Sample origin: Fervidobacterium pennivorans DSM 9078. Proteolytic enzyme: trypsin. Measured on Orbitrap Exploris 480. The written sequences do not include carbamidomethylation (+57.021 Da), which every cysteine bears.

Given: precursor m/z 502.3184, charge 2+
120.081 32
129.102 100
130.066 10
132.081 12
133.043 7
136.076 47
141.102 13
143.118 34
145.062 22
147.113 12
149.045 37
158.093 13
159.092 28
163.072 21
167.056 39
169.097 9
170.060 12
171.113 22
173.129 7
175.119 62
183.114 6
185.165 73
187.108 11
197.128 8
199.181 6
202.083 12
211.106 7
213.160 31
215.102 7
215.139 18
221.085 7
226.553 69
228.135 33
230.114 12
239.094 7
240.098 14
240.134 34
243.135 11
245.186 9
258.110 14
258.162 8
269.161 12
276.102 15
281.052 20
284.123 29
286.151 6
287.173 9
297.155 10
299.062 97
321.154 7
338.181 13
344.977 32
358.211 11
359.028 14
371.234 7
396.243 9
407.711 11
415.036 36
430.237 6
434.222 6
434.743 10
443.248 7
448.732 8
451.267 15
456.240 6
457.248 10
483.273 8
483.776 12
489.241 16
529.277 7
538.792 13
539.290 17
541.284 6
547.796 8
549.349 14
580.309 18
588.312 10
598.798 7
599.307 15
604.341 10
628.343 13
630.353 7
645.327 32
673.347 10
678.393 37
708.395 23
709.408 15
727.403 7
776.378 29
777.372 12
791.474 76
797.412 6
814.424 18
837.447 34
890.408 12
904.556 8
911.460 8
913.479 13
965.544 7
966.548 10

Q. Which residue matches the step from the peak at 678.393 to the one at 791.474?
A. Gap of 113.081 observed, consistent with residue mass 113.084 for leucine or isoleucine (L/I).

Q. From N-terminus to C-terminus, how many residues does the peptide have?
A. Number of residues: 8.

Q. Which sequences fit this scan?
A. VIIEVFKR (0.98)

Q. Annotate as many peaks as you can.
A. 120.081 = immonium F, 158.093 = y1-NH3, 175.119 = y1, 185.165 = a2, 213.160 = b2, 396.243 = y6^2, 549.349 = y4, 678.393 = y5, 791.474 = y6, 904.556 = y7